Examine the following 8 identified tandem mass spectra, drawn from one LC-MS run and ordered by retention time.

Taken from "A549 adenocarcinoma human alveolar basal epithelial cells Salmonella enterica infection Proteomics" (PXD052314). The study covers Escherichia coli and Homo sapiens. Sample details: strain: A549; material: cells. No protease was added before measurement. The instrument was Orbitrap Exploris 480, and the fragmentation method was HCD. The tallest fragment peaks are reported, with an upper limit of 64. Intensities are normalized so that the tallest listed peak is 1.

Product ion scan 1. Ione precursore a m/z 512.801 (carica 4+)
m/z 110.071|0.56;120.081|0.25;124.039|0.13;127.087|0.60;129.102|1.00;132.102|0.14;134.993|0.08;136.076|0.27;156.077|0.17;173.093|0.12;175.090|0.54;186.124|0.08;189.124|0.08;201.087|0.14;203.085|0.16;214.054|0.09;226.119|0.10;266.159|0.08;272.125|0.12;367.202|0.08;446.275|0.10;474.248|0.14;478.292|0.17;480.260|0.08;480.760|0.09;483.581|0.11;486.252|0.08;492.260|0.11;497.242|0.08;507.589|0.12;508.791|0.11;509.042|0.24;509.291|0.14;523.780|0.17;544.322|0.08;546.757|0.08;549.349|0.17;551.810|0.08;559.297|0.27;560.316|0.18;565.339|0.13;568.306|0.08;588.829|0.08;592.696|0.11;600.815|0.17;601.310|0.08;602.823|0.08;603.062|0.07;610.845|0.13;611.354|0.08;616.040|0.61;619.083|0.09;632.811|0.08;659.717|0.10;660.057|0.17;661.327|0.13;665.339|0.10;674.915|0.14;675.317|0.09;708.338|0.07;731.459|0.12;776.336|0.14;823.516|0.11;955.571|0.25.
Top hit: AMAEALIKHKPSVKGRAQL (prob. 90%)
Elemental formula: C90H158N28O24S
Theoretical neutral mass: 2047.1724 Da
Neutral mass: 2047.175 Da
Identified fragments:
m/z 110.071|0.56 imm H;120.081|0.25 none;124.039|0.13 none;127.087|0.60 none;129.102|1.00 none;132.102|0.14 y1;134.993|0.08 none;136.076|0.27 none;156.077|0.17 none;173.093|0.12 none;175.090|0.54 a2;186.124|0.08 none;189.124|0.08 none;201.087|0.14 none;203.085|0.16 b2;214.054|0.09 none;226.119|0.10 none;266.159|0.08 none;272.125|0.12 int AEA;367.202|0.08 none;446.275|0.10 none;474.248|0.14 none;478.292|0.17 y9(2+);480.260|0.08 none;480.760|0.09 none;483.581|0.11 none;486.252|0.08 none;492.260|0.11 none;497.242|0.08 none;507.589|0.12 none;508.791|0.11 none;509.042|0.24 none;509.291|0.14 none;523.780|0.17 none;544.322|0.08 y5;546.757|0.08 none;549.349|0.17 y15(3+);551.810|0.08 none;559.297|0.27 none;560.316|0.18 none;565.339|0.13 none;568.306|0.08 none;588.829|0.08 none;592.696|0.11 none;600.815|0.17 none;601.310|0.08 none;602.823|0.08 none;603.062|0.07 none;610.845|0.13 none;611.354|0.08 none;616.040|0.61 y17(3+);619.083|0.09 none;632.811|0.08 none;659.717|0.10 y18(3+);660.057|0.17 y18(3+)+i;661.327|0.13 none;665.339|0.10 none;674.915|0.14 y12(2+);675.317|0.09 none;708.338|0.07 none;731.459|0.12 y13(2+);776.336|0.14 none;823.516|0.11 y15(2+);955.571|0.25 y9.

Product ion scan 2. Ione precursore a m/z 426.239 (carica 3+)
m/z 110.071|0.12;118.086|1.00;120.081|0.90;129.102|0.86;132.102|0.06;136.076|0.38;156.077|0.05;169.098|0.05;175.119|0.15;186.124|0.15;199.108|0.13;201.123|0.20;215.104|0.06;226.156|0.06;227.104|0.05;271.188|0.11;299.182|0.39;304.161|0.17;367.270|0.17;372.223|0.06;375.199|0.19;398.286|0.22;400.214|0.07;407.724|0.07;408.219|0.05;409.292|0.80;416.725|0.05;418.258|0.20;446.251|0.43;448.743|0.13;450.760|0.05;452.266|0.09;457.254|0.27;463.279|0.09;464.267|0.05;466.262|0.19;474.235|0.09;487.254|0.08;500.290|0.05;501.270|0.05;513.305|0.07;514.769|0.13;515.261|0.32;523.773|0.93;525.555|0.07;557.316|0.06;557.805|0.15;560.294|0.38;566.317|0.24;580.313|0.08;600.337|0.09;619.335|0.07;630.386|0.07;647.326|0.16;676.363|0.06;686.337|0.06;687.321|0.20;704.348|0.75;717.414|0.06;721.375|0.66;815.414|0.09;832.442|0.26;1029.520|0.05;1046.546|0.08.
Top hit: RAAFNSGKVDIV (prob. 99%)
Elemental formula: C56H93N17O17
Theoretical neutral mass: 1275.6935 Da
Neutral mass: 1275.695 Da
Identified fragments:
m/z 110.071|0.12 none;118.086|1.00 y1;120.081|0.90 imm F;129.102|0.86 none;132.102|0.06 none;136.076|0.38 none;156.077|0.05 none;169.098|0.05 none;175.119|0.15 none;186.124|0.15 int GK;199.108|0.13 none;201.123|0.20 none;215.104|0.06 int VD;226.156|0.06 none;227.104|0.05 none;271.188|0.11 a3;299.182|0.39 b3;304.161|0.17 none;367.270|0.17 none;372.223|0.06 int SGKV;375.199|0.19 none;398.286|0.22 none;400.214|0.07 none;407.724|0.07 b8-18(2+);408.219|0.05 none;409.292|0.80 none;416.725|0.05 b8(2+);418.258|0.20 a4;446.251|0.43 b4;448.743|0.13 none;450.760|0.05 none;452.266|0.09 none;457.254|0.27 b9-18(2+);463.279|0.09 none;464.267|0.05 none;466.262|0.19 b9(2+);474.235|0.09 none;487.254|0.08 none;500.290|0.05 none;501.270|0.05 none;513.305|0.07 none;514.769|0.13 b10-18(2+);515.261|0.32 b10-17(2+);523.773|0.93 b10(2+);525.555|0.07 none;557.316|0.06 none;557.805|0.15 none;560.294|0.38 b5;566.317|0.24 none;580.313|0.08 b11(2+);600.337|0.09 none;619.335|0.07 a6;630.386|0.07 y6;647.326|0.16 b6;676.363|0.06 none;686.337|0.06 b7-18;687.321|0.20 b7-17;704.348|0.75 b7;717.414|0.06 y7;721.375|0.66 none;815.414|0.09 b8-17;832.442|0.26 b8;1029.520|0.05 b10-17;1046.546|0.08 b10.

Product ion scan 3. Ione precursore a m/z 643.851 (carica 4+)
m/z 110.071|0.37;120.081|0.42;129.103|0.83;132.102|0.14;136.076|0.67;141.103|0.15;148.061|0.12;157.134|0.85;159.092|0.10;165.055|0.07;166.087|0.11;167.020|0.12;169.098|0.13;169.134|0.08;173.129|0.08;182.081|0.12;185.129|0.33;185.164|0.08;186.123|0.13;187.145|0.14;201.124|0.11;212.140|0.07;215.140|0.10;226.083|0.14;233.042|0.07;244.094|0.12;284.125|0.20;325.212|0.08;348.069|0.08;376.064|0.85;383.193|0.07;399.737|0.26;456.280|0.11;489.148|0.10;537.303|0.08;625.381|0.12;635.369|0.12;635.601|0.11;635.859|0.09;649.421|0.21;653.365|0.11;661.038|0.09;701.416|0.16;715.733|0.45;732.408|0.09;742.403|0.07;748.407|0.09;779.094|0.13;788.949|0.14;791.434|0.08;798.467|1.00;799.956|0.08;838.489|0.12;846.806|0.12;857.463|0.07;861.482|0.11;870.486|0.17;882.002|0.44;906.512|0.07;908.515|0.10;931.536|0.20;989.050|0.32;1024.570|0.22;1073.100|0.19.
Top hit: AIENPADVSVISSRNTGQRAVLKF (prob. 90%)
Elemental formula: C111H186N34O36
Theoretical neutral mass: 2571.3769 Da
Neutral mass: 2571.375 Da
Identified fragments:
m/z 110.071|0.37 none;120.081|0.42 imm F;129.103|0.83 none;132.102|0.14 none;136.076|0.67 none;141.103|0.15 none;148.061|0.12 none;157.134|0.85 a2;159.092|0.10 none;165.055|0.07 none;166.087|0.11 y1;167.020|0.12 none;169.098|0.13 none;169.134|0.08 none;173.129|0.08 none;182.081|0.12 none;185.129|0.33 b2;185.164|0.08 none;186.123|0.13 none;187.145|0.14 none;201.124|0.11 none;212.140|0.07 none;215.140|0.10 none;226.083|0.14 none;233.042|0.07 none;244.094|0.12 none;284.125|0.20 int PAD;325.212|0.08 none;348.069|0.08 none;376.064|0.85 none;383.193|0.07 int PADV;399.737|0.26 none;456.280|0.11 none;489.148|0.10 none;537.303|0.08 none;625.381|0.12 none;635.369|0.12 none;635.601|0.11 none;635.859|0.09 none;649.421|0.21 none;653.365|0.11 none;661.038|0.09 none;701.416|0.16 none;715.733|0.45 y20(3+);732.408|0.09 y13(2+);742.403|0.07 none;748.407|0.09 none;779.094|0.13 none;788.949|0.14 y14(2+);791.434|0.08 none;798.467|1.00 none;799.956|0.08 none;838.489|0.12 y15(2+);846.806|0.12 none;857.463|0.07 none;861.482|0.11 none;870.486|0.17 none;882.002|0.44 y16(2+);906.512|0.07 none;908.515|0.10 none;931.536|0.20 y17(2+);989.050|0.32 y18(2+);1024.570|0.22 y19(2+);1073.100|0.19 y20(2+).

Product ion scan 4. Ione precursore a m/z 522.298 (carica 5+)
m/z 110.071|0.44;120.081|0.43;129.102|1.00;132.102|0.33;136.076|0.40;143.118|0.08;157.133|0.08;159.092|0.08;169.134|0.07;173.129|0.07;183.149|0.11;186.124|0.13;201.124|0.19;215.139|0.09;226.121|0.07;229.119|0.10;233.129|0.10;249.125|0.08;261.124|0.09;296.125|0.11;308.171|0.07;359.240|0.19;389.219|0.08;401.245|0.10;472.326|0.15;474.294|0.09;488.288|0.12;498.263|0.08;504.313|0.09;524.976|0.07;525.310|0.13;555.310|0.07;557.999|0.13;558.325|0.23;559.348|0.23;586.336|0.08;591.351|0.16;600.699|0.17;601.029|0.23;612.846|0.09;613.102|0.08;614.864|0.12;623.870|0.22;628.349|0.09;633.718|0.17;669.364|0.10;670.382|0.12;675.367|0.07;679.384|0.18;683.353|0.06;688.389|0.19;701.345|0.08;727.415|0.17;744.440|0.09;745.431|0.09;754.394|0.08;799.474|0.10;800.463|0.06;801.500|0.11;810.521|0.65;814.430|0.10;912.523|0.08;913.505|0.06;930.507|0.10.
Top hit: EFLKQVKPYVEEGLHPQIIIRA (prob. 90%)
Elemental formula: C122H195N31O32
Theoretical neutral mass: 2606.4584 Da
Neutral mass: 2606.454 Da
Identified fragments:
m/z 110.071|0.44 imm H;120.081|0.43 imm F;129.102|1.00 none;132.102|0.33 none;136.076|0.40 imm Y;143.118|0.08 none;157.133|0.08 none;159.092|0.08 none;169.134|0.07 none;173.129|0.07 none;183.149|0.11 none;186.124|0.13 none;201.124|0.19 int VE-28;215.139|0.09 none;226.121|0.07 int PQ;229.119|0.10 int VE;233.129|0.10 int PY-28;249.125|0.08 a2;261.124|0.09 int PY;296.125|0.11 none;308.171|0.07 int GLH;359.240|0.19 y3;389.219|0.08 int KPY;401.245|0.10 none;472.326|0.15 y4;474.294|0.09 y8(2+);488.288|0.12 int VKPY;498.263|0.08 none;504.313|0.09 none;524.976|0.07 none;525.310|0.13 none;555.310|0.07 none;557.999|0.13 none;558.325|0.23 none;559.348|0.23 y10(2+);586.336|0.08 none;591.351|0.16 none;600.699|0.17 none;601.029|0.23 none;612.846|0.09 none;613.102|0.08 none;614.864|0.12 y11-18(2+);623.870|0.22 y11(2+);628.349|0.09 b5-18;633.718|0.17 none;669.364|0.10 none;670.382|0.12 none;675.367|0.07 none;679.384|0.18 y12-18(2+);683.353|0.06 none;688.389|0.19 y12(2+);701.345|0.08 none;727.415|0.17 b6-18;744.440|0.09 none;745.431|0.09 b6;754.394|0.08 none;799.474|0.10 none;800.463|0.06 none;801.500|0.11 none;810.521|0.65 y7;814.430|0.10 none;912.523|0.08 none;913.505|0.06 none;930.507|0.10 none.

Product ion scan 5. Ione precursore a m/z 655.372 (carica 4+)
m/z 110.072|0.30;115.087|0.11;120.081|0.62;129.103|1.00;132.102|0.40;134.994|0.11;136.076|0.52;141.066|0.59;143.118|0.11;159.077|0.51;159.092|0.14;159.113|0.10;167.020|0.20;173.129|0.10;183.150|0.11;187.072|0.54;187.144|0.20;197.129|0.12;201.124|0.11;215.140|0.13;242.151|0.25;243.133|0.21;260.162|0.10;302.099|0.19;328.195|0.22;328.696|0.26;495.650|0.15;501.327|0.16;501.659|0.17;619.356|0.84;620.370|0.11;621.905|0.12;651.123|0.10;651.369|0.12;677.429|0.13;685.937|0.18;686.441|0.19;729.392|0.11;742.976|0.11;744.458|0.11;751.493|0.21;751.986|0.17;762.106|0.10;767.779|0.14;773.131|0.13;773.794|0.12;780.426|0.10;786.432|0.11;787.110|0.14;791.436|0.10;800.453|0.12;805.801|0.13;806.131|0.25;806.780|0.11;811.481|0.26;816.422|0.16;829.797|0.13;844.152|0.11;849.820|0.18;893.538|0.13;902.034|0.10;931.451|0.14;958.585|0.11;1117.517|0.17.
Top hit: ADDSSVKLWDLRKLKNFKTLQL (prob. 90%)
Elemental formula: C119H196N32O34
Theoretical neutral mass: 2617.4592 Da
Neutral mass: 2617.459 Da
Identified fragments:
m/z 110.072|0.30 none;115.087|0.11 none;120.081|0.62 imm F;129.103|1.00 none;132.102|0.40 y1;134.994|0.11 none;136.076|0.52 none;141.066|0.59 none;143.118|0.11 none;159.077|0.51 a2;159.092|0.14 imm W;159.113|0.10 none;167.020|0.20 none;173.129|0.10 none;183.150|0.11 none;187.072|0.54 b2;187.144|0.20 none;197.129|0.12 none;201.124|0.11 none;215.140|0.13 none;242.151|0.25 y2-18;243.133|0.21 y2-17;260.162|0.10 y2;302.099|0.19 b3;328.195|0.22 none;328.696|0.26 none;495.650|0.15 none;501.327|0.16 y12(3+);501.659|0.17 y12(3+)+i;619.356|0.84 none;620.370|0.11 none;621.905|0.12 none;651.123|0.10 precursor-17(4+);651.369|0.12 precursor-17(4+)+i;677.429|0.13 none;685.937|0.18 y11-18(2+);686.441|0.19 y11-18(2+)+i;729.392|0.11 none;742.976|0.11 y12-17(2+);744.458|0.11 none;751.493|0.21 y12(2+);751.986|0.17 none;762.106|0.10 none;767.779|0.14 none;773.131|0.13 y19(3+);773.794|0.12 none;780.426|0.10 none;786.432|0.11 none;787.110|0.14 b20(3+);791.436|0.10 none;800.453|0.12 none;805.801|0.13 none;806.131|0.25 none;806.780|0.11 none;811.481|0.26 y20(3+);816.422|0.16 b8;829.797|0.13 b21(3+);844.152|0.11 none;849.820|0.18 y21(3+);893.538|0.13 y14-17(2+);902.034|0.10 y14(2+);931.451|0.14 none;958.585|0.11 y15(2+);1117.517|0.17 b10.

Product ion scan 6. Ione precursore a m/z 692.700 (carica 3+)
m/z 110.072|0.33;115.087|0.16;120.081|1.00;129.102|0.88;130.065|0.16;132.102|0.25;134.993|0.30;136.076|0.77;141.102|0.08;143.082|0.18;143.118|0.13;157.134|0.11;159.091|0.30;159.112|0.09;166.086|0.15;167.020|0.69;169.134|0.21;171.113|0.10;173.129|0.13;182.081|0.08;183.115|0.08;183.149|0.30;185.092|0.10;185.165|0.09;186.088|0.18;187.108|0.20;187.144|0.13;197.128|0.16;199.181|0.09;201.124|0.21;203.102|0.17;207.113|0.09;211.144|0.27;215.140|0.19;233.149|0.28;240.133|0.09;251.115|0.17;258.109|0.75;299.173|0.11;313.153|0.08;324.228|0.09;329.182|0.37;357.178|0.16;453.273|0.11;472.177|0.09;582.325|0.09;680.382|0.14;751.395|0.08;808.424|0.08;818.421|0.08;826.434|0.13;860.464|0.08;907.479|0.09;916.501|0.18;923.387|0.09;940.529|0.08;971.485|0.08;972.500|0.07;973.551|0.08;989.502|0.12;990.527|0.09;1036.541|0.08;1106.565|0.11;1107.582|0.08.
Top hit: AADVPLIESGTAGYLGQVTTI (prob. 90%)
Elemental formula: C92H150N22O32
Theoretical neutral mass: 2075.0787 Da
Neutral mass: 2075.078 Da
Identified fragments:
m/z 110.072|0.33 none;115.087|0.16 a2;120.081|1.00 none;129.102|0.88 none;130.065|0.16 none;132.102|0.25 y1;134.993|0.30 none;136.076|0.77 imm Y;141.102|0.08 none;143.082|0.18 b2;143.118|0.13 none;157.134|0.11 none;159.091|0.30 none;159.112|0.09 none;166.086|0.15 none;167.020|0.69 none;169.134|0.21 none;171.113|0.10 none;173.129|0.13 none;182.081|0.08 none;183.115|0.08 none;183.149|0.30 none;185.092|0.10 none;185.165|0.09 none;186.088|0.18 none;187.108|0.20 none;187.144|0.13 none;197.128|0.16 none;199.181|0.09 none;201.124|0.21 none;203.102|0.17 none;207.113|0.09 none;211.144|0.27 none;215.140|0.19 y2-18;233.149|0.28 y2;240.133|0.09 none;251.115|0.17 none;258.109|0.75 b3;299.173|0.11 int LGQ;313.153|0.08 none;324.228|0.09 int PLI;329.182|0.37 a4;357.178|0.16 b4;453.273|0.11 int PLIE;472.177|0.09 none;582.325|0.09 none;680.382|0.14 none;751.395|0.08 none;808.424|0.08 none;818.421|0.08 none;826.434|0.13 none;860.464|0.08 none;907.479|0.09 none;916.501|0.18 none;923.387|0.09 none;940.529|0.08 none;971.485|0.08 none;972.500|0.07 none;973.551|0.08 none;989.502|0.12 none;990.527|0.09 none;1036.541|0.08 b11-18;1106.565|0.11 y11-17;1107.582|0.08 none.

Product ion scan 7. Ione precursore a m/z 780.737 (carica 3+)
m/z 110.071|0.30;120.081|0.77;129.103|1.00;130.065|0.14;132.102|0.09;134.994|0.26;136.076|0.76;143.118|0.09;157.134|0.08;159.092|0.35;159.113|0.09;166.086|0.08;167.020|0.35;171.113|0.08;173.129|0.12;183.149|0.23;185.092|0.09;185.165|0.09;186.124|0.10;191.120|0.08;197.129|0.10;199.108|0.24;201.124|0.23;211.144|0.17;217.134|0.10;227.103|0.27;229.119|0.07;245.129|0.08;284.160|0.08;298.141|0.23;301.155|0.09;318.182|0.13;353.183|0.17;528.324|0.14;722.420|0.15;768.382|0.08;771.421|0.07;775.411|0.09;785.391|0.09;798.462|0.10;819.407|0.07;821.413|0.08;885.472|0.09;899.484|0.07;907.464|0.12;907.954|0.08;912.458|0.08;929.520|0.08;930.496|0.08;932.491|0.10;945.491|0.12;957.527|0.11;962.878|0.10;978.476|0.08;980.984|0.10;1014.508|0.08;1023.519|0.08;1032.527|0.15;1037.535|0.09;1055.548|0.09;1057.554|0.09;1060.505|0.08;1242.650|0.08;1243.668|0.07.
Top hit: PEAIEEVKNGGWTSWKPLWL (prob. 90%)
Elemental formula: C111H162N26O30
Theoretical neutral mass: 2339.1950 Da
Neutral mass: 2339.189 Da
Identified fragments:
m/z 110.071|0.30 none;120.081|0.77 none;129.103|1.00 none;130.065|0.14 none;132.102|0.09 y1;134.994|0.26 none;136.076|0.76 none;143.118|0.09 none;157.134|0.08 none;159.092|0.35 imm W;159.113|0.09 none;166.086|0.08 none;167.020|0.35 none;171.113|0.08 none;173.129|0.12 none;183.149|0.23 none;185.092|0.09 none;185.165|0.09 none;186.124|0.10 none;191.120|0.08 none;197.129|0.10 none;199.108|0.24 a2;201.124|0.23 none;211.144|0.17 none;217.134|0.10 none;227.103|0.27 b2;229.119|0.07 none;245.129|0.08 none;284.160|0.08 none;298.141|0.23 b3;301.155|0.09 none;318.182|0.13 y2;353.183|0.17 none;528.324|0.14 y4;722.420|0.15 none;768.382|0.08 b7;771.421|0.07 none;775.411|0.09 none;785.391|0.09 none;798.462|0.10 none;819.407|0.07 none;821.413|0.08 none;885.472|0.09 none;899.484|0.07 none;907.464|0.12 none;907.954|0.08 none;912.458|0.08 none;929.520|0.08 y7;930.496|0.08 none;932.491|0.10 none;945.491|0.12 none;957.527|0.11 none;962.878|0.10 none;978.476|0.08 none;980.984|0.10 none;1014.508|0.08 none;1023.519|0.08 none;1032.527|0.15 none;1037.535|0.09 none;1055.548|0.09 none;1057.554|0.09 y18(2+);1060.505|0.08 none;1242.650|0.08 none;1243.668|0.07 none.

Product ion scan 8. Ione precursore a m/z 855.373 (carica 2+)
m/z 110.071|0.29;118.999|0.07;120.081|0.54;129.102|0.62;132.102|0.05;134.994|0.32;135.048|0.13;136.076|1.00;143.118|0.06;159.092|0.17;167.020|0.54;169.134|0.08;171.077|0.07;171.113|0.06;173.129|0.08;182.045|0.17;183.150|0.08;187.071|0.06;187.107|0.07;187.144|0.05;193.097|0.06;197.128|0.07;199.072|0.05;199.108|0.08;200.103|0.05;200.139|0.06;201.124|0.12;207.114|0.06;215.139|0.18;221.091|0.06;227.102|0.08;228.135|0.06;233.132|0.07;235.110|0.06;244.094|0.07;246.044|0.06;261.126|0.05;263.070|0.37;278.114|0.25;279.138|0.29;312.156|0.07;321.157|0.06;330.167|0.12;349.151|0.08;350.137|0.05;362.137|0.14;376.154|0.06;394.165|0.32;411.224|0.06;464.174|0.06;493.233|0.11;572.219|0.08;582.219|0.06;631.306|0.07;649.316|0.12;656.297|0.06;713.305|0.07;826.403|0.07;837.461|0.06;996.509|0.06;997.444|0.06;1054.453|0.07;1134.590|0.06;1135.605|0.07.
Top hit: GGYADGESFLGYVDM(+15.99)L (prob. 99%)
Elemental formula: C76H108N16O27S
Theoretical neutral mass: 1708.7291 Da
Neutral mass: 1708.731 Da
Identified fragments:
m/z 110.071|0.29 none;118.999|0.07 none;120.081|0.54 imm F;129.102|0.62 none;132.102|0.05 y1;134.994|0.32 none;135.048|0.13 none;136.076|1.00 imm Y;143.118|0.06 none;159.092|0.17 none;167.020|0.54 none;169.134|0.08 none;171.077|0.07 none;171.113|0.06 none;173.129|0.08 none;182.045|0.17 none;183.150|0.08 none;187.071|0.06 none;187.107|0.07 none;187.144|0.05 none;193.097|0.06 none;197.128|0.07 none;199.072|0.05 none;199.108|0.08 none;200.103|0.05 none;200.139|0.06 none;201.124|0.12 none;207.114|0.06 none;215.139|0.18 y2-64;221.091|0.06 none;227.102|0.08 none;228.135|0.06 none;233.132|0.07 none;235.110|0.06 none;244.094|0.07 int ADG;246.044|0.06 none;261.126|0.05 y2-18;263.070|0.37 none;278.114|0.25 b3;279.138|0.29 y2;312.156|0.07 none;321.157|0.06 a4;330.167|0.12 y3-64;349.151|0.08 b4;350.137|0.05 int YAD;362.137|0.14 int VDM(+15.99);376.154|0.06 y3-18;394.165|0.32 y3;411.224|0.06 none;464.174|0.06 b5;493.233|0.11 y4;572.219|0.08 none;582.219|0.06 none;631.306|0.07 none;649.316|0.12 y6-64;656.297|0.06 y5;713.305|0.07 none;826.403|0.07 y7;837.461|0.06 none;996.509|0.06 y9-64;997.444|0.06 none;1054.453|0.07 b11;1134.590|0.06 none;1135.605|0.07 none.